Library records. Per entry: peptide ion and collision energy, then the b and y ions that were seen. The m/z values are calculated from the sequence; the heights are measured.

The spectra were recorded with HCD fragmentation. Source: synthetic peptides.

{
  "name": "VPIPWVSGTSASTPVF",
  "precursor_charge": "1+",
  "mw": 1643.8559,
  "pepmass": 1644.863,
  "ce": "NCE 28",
  "peak_list": [[197.1284,90,"b2"],[310.2125,50,"b3"],[362.2074,280,"y3"],[407.2653,70,"b4"],[463.2551,100,"y4"],[593.3446,549,"b5"],[692.4130,749,"b6"],[708.3563,30,"y7"],[779.4450,300,"b7"],[836.4665,160,"b8"],[866.4254,60,"y9"],[937.5142,340,"b9"],[953.4575,190,"y10"],[1024.5463,230,"b10"],[1052.5259,100,"y11"],[1095.5834,609,"b11"],[1182.6154,360,"b12"],[1238.6052,30,"y12"],[1283.6631,829,"b13"],[1335.6580,999,"y13"],[1380.7158,40,"b14"],[1448.7421,40,"y14"],[1479.7842,250,"b15"],[1545.7948,50,"y15"]]
}

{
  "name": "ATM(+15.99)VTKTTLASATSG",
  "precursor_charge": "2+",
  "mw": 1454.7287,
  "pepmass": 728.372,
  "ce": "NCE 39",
  "peak_list": [[163.0713,999,"y2"],[173.0921,559,"b2"],[264.1190,360,"y3"],[320.1275,799,"b3"],[419.1959,370,"b4"],[482.2626,60,"b9++"],[520.2436,340,"b5"],[648.3385,60,"b6"],[749.3862,160,"b7"],[850.4339,220,"b8"],[963.5179,110,"b9"],[1034.5551,60,"b10"]]
}

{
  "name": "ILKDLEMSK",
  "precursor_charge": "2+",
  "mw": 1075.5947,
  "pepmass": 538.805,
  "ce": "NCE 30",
  "peak_list": [[147.1128,110,"y1"],[227.1754,200,"b2"],[234.1448,100,"y2"],[355.2704,10,"b3"],[365.1853,100,"y3"],[425.7206,529,"y7++"],[470.2973,50,"b4"],[482.2626,390,"y8++"],[494.2279,70,"y4"],[607.3120,160,"y5"],[712.4240,30,"b6"],[722.3389,599,"y6"],[843.4645,30,"b7"],[850.4339,999,"y7"],[930.4965,20,"b8"],[963.5179,300,"y8"]]
}

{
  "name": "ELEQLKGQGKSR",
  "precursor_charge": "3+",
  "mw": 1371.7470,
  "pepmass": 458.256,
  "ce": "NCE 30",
  "peak_list": [[175.1190,431,"y1"],[224.1373,59,"y4++"],[243.1339,118,"b2"],[262.1510,137,"y2"],[316.6774,176,"y6++"],[380.7249,450,"y7++"],[437.2669,470,"y8++"],[447.2674,333,"y4"],[501.2962,294,"y9++"],[565.8174,999,"y10++"],[575.3260,59,"y5"],[622.3595,157,"y11++"],[632.3475,470,"y6"],[760.4424,176,"y7"],[873.5265,59,"y8"]]
}

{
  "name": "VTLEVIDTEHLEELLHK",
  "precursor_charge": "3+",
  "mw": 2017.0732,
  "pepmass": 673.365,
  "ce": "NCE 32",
  "peak_list": [[147.1128,120,"y1"],[201.1234,899,"b2"],[284.1717,569,"y2"],[314.2074,40,"b3"],[397.2558,160,"y3"],[443.2500,320,"b4"],[509.7876,150,"y8++"],[542.3184,40,"b5"],[574.3090,20,"y9++"],[624.8328,250,"y10++"],[625.8350,60,"b11++"],[639.3824,110,"y5"],[682.3463,529,"y11++"],[738.8883,959,"y12++"],[768.4250,220,"y6"],[770.4294,30,"b7"],[788.4225,999,"y13++"],[852.9438,879,"y14++"],[881.5091,230,"y7"],[909.4858,879,"y15++"],[960.0096,320,"y16++"],[1018.5680,240,"y8"],[1147.6106,100,"y9"],[1248.6583,130,"y10"],[1250.6627,30,"b11"],[1363.6852,220,"y11"],[1476.7693,90,"y12"],[1575.8376,20,"y13"]]
}

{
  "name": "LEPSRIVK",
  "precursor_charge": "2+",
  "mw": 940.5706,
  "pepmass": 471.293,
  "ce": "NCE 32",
  "peak_list": [[147.1128,70,"y1"],[243.1339,220,"b2"],[246.1812,20,"y2"],[350.2292,699,"y6++"],[414.7505,20,"y7++"],[583.3198,10,"b5"],[602.3984,60,"y5"],[696.4039,20,"b6"],[699.4512,999,"y6"],[795.4723,30,"b7"],[828.4938,40,"y7"]]
}

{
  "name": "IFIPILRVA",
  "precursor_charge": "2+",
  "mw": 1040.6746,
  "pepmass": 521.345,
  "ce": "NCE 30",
  "peak_list": [[261.1598,609,"b2"],[334.7263,280,"y6++"],[374.2438,40,"b3"],[391.2683,60,"y7++"],[458.3085,40,"y4"],[571.3926,40,"y5"],[668.4454,999,"y6"],[781.5294,140,"y7"],[928.5978,30,"y8"]]
}

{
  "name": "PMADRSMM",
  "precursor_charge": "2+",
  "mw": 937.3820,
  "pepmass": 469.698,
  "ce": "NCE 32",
  "peak_list": [[150.0583,60,"y1"],[229.1005,90,"b2"],[281.0988,10,"y2"],[300.1376,10,"b3"],[329.6525,30,"b6++"],[395.1727,30,"b7++"],[524.2319,130,"y4"],[639.2589,90,"y5"],[658.2977,20,"b6"],[710.2960,969,"y6"],[789.3382,20,"b7"],[841.3365,999,"y7"]]
}

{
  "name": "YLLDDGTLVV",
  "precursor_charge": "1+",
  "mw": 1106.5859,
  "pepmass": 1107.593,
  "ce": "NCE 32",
  "peak_list": [[217.1547,91,"y2"],[277.1547,999,"b2"],[390.2387,282,"b3"],[505.2657,444,"b4"],[620.2926,222,"b5"],[677.3141,91,"b6"],[778.3618,474,"b7"],[891.4458,151,"b8"],[944.5299,40,"y9"],[990.5142,61,"b9"]]
}